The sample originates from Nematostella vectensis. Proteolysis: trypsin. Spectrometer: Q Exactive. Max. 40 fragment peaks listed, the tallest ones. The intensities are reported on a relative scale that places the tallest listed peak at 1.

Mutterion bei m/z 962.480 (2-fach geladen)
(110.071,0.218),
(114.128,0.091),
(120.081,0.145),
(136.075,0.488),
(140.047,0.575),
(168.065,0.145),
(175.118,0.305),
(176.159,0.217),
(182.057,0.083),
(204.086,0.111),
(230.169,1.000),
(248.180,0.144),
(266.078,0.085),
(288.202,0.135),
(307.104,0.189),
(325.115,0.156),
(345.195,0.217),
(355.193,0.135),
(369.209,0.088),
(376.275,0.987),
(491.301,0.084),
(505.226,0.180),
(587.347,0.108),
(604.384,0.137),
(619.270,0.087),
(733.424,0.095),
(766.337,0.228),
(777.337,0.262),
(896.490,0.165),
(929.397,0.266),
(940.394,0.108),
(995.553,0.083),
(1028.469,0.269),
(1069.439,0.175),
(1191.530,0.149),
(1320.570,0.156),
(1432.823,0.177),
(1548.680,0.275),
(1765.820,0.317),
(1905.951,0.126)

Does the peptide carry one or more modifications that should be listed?
Yes. To report: a TMT 6/10/11-plex tag on the N-terminus, deamidation on N1, carbamidomethylation on C2 and a TMT 6/10/11-plex tag on K12.

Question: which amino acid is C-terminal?
Lysine, i.e. K.

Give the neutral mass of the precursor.
The neutral mass is 1922.945 Da, from (m/z − 1.00728) × 2.

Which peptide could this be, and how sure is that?
(+229.16)-N(+0.98)C(+57.02)GGFYVYELDK(+229.16) - firm, 99%

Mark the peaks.
imm. F (120.08); imm. Y (136.08); whole tag (230.17); b1+ (345.20); y1+ (376.28); y2+ (491.30); b2+ (505.23); y3+ (604.38); b4+ (619.27); y4+ (733.42); b5+ (766.34); y5+ (896.49); b6+ (929.40); y6+ (995.55); b7+ (1028.47); b8+ (1191.53); b9+ (1320.57); b11+ (1548.68)

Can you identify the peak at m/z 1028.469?
Ion b7+ is the peak at m/z 1028.469: the first 7 residues (NCGGFYV), charge 1+.

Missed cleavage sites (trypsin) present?
No, none.

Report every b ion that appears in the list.
b1, b2, b4, b5, b6, b7, b8, b9 and b11.

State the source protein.
UMOD/GP2/OIT3-like D8C domain-containing protein (NEMVEDRAFT_v1g242253, A7S1S9), residues 119 to 130 (other genes whose proteins hold it: 2).